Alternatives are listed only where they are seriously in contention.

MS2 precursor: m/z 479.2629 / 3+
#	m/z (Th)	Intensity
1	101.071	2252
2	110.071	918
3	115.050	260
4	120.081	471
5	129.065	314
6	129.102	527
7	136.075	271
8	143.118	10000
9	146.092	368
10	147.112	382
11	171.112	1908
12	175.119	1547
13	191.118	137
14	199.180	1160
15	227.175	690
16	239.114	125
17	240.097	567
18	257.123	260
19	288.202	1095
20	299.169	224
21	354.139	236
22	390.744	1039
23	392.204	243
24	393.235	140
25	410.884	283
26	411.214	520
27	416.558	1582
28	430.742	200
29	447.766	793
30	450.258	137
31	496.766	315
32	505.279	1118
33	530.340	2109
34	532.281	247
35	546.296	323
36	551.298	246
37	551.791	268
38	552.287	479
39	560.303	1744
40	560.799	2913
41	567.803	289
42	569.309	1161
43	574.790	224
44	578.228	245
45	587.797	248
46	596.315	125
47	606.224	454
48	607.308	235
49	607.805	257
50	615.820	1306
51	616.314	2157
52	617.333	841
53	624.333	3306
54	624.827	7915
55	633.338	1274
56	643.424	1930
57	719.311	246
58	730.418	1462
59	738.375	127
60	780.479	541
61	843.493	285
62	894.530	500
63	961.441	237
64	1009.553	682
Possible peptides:
* GLQQDNHLK[GG]IR	99%
Modifications: a diglycine remnant of ubiquitin on K9
Chemical formula: C60H102N22O19
Calculated mass: 1434.7692 Da
Precursor mass error: -1.6 ppm
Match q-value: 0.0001
Protein: Ubiquitin-associated and SH3 domain-containing protein B (Ubash3b, Q8BGG7)
Location: 473-483
Precursor neutral mass: 1434.767 Da
Residues the ladder does not order: G1-L2
Peak annotations: 175.119 (y1 +R), 288.202 (y2 +I), 530.340 (y3 +K[GG]), 643.424 (y4 +L), 780.479 (y5 +H), 390.744 (y5++), 894.530 (y6 +N), 447.766 (y6++), 1009.553 (y7 +D), 505.279 (y7++), 569.309 (y8++ +Q), 633.338 (y9++ +Q), 171.112 (b2 +GL), 299.169 (b3 +Q), 574.790 (b9++), 496.766 (y7-NH3++), 560.303 (y8-H2O++), 560.799 (y8-NH3++), 624.333 (y9-H2O++), 624.827 (y9-NH3++), 143.118 (a2), 257.123 (internal QQ), 101.071 (Imm-Q), 110.071 (Imm-H)

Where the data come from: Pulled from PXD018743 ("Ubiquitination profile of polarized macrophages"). Derived from Mus musculus. Sample details: material: macrophages; treatment: lipopolysaccharide; extract: K-ε-GG ubiquitin remnant peptide enrichment. Peptides were generated by digestion with trypsin. Instrument: Q Exactive; fragmentation: HCD.